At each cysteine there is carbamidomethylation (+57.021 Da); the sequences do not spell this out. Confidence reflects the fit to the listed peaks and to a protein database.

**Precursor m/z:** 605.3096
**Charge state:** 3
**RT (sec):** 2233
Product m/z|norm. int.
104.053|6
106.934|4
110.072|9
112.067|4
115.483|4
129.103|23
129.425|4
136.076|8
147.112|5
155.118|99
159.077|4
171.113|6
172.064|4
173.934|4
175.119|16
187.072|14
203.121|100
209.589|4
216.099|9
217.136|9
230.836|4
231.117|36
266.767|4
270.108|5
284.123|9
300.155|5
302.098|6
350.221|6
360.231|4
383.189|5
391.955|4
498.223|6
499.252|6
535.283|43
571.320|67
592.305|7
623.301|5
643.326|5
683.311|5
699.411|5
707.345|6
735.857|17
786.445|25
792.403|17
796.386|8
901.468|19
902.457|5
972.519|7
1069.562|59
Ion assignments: 104.05: Imm-M | 159.08: internal-GE-CO | 171.11: internal-LG | 175.12: y1+ | 187.07: internal-GE | 203.12: a2+ | 216.10: internal-TN | 231.12: b2+ | 284.12: internal-PAD | 300.16: internal-LGE | 499.25: internal-PADSK | 535.28: y10++ | 571.32: y5+ | 592.31: y11++ | 699.41: y6+ | 707.35: y13++ | 735.86: y14++ | 786.45: y7+ | 792.40: y15++ | 901.47: y8+ | 972.52: y9+ | 1069.56: y10+
Proposed sequence: VMLGETNPADSKPGT[+27.9949]IR
Confidence in the match: strong, 85%
Next best: something else (very weak, 15%)
Modifications: formylation on T15
Monoisotopic mass: 1812.9040 Da
Mass error: +1.6 ppm
Cleavages seen: 11 of 16
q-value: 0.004
Residues the ladder does not order: V1-M2, E5-T6, P13-I16

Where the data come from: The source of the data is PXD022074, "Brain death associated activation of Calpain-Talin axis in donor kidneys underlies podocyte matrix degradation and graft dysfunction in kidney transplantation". Organism: Homo sapiens. Experimental condition: run type: fraction series; material: kidney cortex biopsy, pooled; fraction: gel slice 22. Proteolytic enzyme: trypsin. Measurements were performed with Q Exactive HF as the instrument.